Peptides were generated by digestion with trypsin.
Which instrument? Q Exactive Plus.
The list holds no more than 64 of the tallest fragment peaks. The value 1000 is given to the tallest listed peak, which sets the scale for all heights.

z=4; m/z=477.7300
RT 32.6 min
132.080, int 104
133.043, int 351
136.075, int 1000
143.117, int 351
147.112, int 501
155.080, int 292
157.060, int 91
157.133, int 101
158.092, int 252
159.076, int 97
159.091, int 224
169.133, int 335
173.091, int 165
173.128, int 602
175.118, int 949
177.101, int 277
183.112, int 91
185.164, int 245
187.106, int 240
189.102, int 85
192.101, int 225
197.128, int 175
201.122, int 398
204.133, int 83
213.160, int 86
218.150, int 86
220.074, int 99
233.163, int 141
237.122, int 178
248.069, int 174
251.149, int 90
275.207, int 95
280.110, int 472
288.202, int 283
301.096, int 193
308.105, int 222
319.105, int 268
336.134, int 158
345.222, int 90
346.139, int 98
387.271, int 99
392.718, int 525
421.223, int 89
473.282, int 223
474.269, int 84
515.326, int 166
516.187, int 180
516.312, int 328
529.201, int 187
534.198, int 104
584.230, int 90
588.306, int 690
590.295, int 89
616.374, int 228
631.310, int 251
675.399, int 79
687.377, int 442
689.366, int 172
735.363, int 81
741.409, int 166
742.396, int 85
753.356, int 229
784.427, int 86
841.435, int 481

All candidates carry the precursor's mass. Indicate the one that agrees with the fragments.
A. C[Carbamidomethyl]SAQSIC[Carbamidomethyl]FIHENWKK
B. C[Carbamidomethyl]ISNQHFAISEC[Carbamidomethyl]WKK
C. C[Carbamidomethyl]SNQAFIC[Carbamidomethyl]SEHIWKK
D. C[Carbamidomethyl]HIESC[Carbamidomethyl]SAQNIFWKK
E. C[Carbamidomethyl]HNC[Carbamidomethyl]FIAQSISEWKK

(A)
How many b and y ions does each candidate match? 8 for A, 2 for B, 3 for C, 2 for D and 2 for E.

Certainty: confident, 99%
Annotation:
133.043 a(1)
147.112 y(1)
159.091 imm. W
220.074 a(2)
248.069 b(2)
275.207 y(2)
301.096 b(3)-H2O
319.105 b(3)
421.223 y(6)++
516.187 b(5)-H2O
534.198 b(5)
631.310 y(9)++
841.435 y(6)